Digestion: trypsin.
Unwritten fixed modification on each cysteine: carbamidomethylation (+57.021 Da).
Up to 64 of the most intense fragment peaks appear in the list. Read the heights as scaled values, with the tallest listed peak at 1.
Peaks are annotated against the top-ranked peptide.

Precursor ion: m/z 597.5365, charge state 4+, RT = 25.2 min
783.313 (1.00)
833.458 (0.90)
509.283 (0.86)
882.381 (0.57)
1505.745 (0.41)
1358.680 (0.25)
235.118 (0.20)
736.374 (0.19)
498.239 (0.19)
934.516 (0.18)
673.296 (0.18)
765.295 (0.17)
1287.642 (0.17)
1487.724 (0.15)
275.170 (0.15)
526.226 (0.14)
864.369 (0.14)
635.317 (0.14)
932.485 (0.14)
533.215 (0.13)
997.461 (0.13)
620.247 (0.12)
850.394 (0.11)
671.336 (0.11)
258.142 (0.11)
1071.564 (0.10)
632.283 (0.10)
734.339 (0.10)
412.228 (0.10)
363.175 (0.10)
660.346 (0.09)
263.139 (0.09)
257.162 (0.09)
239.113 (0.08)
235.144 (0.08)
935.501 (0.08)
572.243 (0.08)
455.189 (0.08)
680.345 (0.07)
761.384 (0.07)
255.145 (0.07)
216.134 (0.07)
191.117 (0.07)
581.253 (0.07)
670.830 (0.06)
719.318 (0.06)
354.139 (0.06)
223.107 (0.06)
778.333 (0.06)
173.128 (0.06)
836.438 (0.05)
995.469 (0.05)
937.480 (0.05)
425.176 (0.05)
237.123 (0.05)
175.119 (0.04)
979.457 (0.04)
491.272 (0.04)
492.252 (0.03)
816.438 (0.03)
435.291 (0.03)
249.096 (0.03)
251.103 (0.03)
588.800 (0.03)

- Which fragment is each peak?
  275.170 y2 | 412.228 y3 | 509.283 y4 | 255.145 y4^2 | 833.458 y7 | 934.516 y8 | 1071.564 y9 | 1287.642 y11 | 1358.680 y12 | 1505.745 y13 | 251.103 b2 | 581.253 b5 | 783.313 b7 | 882.381 b8 | 257.162 y2-H2O | 258.142 y2-NH3 | 491.272 y4-H2O | 492.252 y4-NH3 | 816.438 y7-NH3 | 635.317 y11-H2O^2 | 670.830 y12-H2O^2 | 671.336 y12-NH3^2 | 1487.724 y13-H2O | 765.295 b7-H2O | 864.369 b8-H2O | 979.457 b18-H2O^2 | 223.107 a2 | 216.134 int SK | 235.118 int PH | 239.113 int HT | 354.139 int SEH | 363.175 int PHQ | 425.176 int ASEH | 455.189 int SEHT

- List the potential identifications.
  1. YSKSDSDVFASEHTPNIPHQK (prob. 0.99)

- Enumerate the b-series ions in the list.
  b2, b5, b7 and b8.